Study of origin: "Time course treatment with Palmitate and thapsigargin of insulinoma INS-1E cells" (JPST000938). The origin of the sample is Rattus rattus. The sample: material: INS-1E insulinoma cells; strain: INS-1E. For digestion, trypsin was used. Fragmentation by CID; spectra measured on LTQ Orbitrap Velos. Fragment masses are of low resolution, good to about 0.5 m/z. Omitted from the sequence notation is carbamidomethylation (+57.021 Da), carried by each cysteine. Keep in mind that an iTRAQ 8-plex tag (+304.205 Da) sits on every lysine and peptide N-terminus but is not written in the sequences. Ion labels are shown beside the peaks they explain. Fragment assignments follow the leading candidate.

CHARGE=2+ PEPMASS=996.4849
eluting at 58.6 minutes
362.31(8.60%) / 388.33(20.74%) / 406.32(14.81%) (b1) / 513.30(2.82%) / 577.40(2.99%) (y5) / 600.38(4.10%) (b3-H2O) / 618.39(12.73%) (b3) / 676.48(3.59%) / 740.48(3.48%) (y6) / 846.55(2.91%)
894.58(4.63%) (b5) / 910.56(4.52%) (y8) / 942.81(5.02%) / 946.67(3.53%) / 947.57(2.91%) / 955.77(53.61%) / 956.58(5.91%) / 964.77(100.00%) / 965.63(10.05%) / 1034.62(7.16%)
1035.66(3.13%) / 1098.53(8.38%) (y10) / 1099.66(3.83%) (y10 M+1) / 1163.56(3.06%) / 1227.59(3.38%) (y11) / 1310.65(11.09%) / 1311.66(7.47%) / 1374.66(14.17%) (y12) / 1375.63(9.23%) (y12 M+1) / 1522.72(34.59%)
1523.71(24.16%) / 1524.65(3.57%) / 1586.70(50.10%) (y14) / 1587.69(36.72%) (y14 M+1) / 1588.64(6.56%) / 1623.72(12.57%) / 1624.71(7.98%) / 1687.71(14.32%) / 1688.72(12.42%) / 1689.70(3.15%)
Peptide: TPDFESTGLYSAM[+15.9949]PR, confident
Theoretical neutral mass: 1990.9613 Da | Matched intensity: 32% | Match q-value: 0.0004 | Residues whose order the peaks leave open: P2-D3, S6-T7, G8-L9, S11-R15